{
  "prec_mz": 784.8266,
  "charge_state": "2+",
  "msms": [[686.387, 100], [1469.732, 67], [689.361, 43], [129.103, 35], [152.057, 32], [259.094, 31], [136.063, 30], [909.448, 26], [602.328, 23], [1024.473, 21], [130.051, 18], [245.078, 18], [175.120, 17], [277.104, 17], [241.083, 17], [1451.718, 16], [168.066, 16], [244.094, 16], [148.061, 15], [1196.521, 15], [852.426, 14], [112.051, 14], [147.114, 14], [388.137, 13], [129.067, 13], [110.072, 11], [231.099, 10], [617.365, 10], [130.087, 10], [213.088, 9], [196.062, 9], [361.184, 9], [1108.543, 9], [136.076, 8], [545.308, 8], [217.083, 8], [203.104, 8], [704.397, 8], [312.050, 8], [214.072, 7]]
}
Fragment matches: y1 +K (147.114), y7 (545.308), y8 +G (602.328), y9 +S (689.361), y10 +Y (852.426), y11 +G (909.448), y12 +N(+0.98) (1024.473), y14 +GD (1196.521), b2 +GA (129.067), b3 +D (244.094), y1-H2O (129.103), y1-NH3 (130.087), Imm-Y (136.076)
Call: GADEGDN(+0.98)GYSGGGGGGLK
Confidence in the match: 99%
PTMs: deamidation on N7 | Theoretical neutral mass: 1567.6387 Da | Precursor mass error: -0.0 ppm | Share of listed intensity explained: 32% | Bond coverage: 10 of 17 | Source protein: Uncharacterized protein (A0A913X2H0) | Protein positions: 414-431 | Stretches of unproven order: G1-A2, G5-D6, G12-L17

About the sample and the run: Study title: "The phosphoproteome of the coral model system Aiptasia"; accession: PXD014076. The sample analysed here came from Exaiptasia diaphana. Recorded for this sample: material: whole anemones; extract: TiO2 phosphopeptide enrichment after high pH fractionation. Peptides were produced with trypsin as the protease. Fragment m/z values are singly charged equivalents where a charge could be assigned, and as recorded otherwise.